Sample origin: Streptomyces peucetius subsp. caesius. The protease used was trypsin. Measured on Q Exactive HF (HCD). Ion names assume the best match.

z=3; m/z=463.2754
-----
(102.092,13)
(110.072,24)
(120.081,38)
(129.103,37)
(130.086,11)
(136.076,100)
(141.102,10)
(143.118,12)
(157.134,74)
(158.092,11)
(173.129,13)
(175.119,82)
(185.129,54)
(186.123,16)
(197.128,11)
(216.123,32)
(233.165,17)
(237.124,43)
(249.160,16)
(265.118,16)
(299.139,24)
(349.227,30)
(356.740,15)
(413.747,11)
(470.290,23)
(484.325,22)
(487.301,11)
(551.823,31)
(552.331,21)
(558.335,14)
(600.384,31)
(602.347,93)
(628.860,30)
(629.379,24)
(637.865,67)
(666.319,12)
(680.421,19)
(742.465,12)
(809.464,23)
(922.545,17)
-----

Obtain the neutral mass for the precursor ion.
The neutral mass is 1386.804 Da, from (m/z − 1.00728) × 3.

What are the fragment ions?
{"y1 +R": 175.119, "y4 +PVL": 484.325, "y6^2+ +GR": 349.227, "y7^2+ +E": 413.747, "y8^2+ +L": 470.290, "y9^2+ +Y": 551.823, "y10^2+ +T": 602.347, "y11^2+ +A": 637.865, "b2 +IA": 185.129, "y1-NH3": 158.092, "y6-NH3": 680.421, "y7-NH3": 809.464, "y8-NH3": 922.545, "y11-H2O^2+": 628.860, "a2": 157.134, "PV internal": 197.128, "TY-CO internal": 237.124, "TY internal": 265.118, "imm. Y": 136.076}

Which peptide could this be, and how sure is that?
1. IATYLEGRPVLR, probability 99%

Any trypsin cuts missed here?
Count: 0.

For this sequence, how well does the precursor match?
Calculated m/z: 463.2734; error: +4.3 ppm.